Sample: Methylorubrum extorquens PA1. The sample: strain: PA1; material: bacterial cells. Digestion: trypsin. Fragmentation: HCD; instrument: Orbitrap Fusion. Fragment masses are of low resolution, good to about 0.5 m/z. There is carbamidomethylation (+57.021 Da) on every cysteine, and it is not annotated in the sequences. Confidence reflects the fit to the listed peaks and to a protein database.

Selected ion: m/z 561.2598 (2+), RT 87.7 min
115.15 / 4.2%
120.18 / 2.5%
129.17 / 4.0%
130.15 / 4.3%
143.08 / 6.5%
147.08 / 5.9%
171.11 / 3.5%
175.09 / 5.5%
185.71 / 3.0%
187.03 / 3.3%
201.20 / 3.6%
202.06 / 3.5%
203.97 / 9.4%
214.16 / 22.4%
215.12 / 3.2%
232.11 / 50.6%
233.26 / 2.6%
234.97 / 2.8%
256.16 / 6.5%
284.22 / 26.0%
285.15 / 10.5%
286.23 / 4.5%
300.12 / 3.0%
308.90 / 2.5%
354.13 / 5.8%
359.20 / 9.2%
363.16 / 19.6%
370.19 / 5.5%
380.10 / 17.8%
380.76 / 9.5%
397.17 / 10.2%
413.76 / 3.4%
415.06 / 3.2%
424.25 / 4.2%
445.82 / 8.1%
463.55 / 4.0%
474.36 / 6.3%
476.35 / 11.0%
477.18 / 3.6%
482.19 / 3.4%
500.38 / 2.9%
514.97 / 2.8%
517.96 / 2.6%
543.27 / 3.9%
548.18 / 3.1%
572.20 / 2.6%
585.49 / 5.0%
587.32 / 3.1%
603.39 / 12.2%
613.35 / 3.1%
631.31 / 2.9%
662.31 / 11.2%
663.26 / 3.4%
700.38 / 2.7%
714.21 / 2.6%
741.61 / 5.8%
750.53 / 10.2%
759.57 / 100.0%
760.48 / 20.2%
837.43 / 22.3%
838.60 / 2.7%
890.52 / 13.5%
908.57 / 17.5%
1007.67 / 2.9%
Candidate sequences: {"[+43.0058]-GMMPWISEK": "70%", "other": "30%"}
Neutral mass: 1120.505 Da
Interpreted peaks: {"147.08": "y1", "476.35": "y4", "662.31": "y5", "759.57": "y6", "380.10": "y6^2+", "890.52": "y7", "445.82": "y7^2+", "232.11": "b2", "129.17": "y1-18", "130.15": "y1-17", "214.16": "b2-18", "203.97": "a2", "363.16": "b3 or y3", "477.18": "y4 isotope", "663.26": "y5 isotope", "760.48": "y6 isotope"}